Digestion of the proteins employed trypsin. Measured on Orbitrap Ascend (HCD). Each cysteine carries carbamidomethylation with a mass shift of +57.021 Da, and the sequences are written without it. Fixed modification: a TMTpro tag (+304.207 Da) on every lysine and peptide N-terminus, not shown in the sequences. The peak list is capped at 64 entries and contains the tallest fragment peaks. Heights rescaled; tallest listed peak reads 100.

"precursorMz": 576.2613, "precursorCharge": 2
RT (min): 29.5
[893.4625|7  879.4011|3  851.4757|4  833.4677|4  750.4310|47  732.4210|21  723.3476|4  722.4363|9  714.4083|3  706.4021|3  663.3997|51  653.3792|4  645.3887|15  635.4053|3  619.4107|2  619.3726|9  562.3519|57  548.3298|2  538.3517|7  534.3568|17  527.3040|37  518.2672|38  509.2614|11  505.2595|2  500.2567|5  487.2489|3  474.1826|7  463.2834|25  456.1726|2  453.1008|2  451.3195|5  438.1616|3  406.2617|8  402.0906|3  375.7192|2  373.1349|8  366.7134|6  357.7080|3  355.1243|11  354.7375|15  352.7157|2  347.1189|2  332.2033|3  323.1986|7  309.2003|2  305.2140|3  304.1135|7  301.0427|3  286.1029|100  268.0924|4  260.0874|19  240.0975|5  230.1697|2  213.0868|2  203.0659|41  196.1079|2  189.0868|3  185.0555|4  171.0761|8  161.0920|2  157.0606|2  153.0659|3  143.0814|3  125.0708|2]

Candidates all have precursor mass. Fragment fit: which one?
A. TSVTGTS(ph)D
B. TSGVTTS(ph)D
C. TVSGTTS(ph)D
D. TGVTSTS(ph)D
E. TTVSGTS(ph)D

D, namely TGVTSTS(ph)D. The counts of b and y ions that match are 5 for A, 5 for B, 5 for C, 8 for D and 5 for E.

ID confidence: secure, 99%
Peak identities: 301.0427 (y2) | 402.0906 (y3) | 406.2617 (b1) | 463.2834 (b2) | 562.3519 (b3) | 663.3997 (b4) | 750.4310 (b5) | 851.4757 (b6) | 203.0659 (y2-98) | 304.1135 (y3-98) | 645.3887 (b4-18) | 732.4210 (b5-18) | 833.4677 (b6-18) | 534.3568 (a3) | 635.4053 (a4) | 722.4363 (a5) | 161.0920 (internal TS-28) | 171.0761 (internal TS-18) | 189.0868 (internal TS) | 305.2140 (cleaved tag)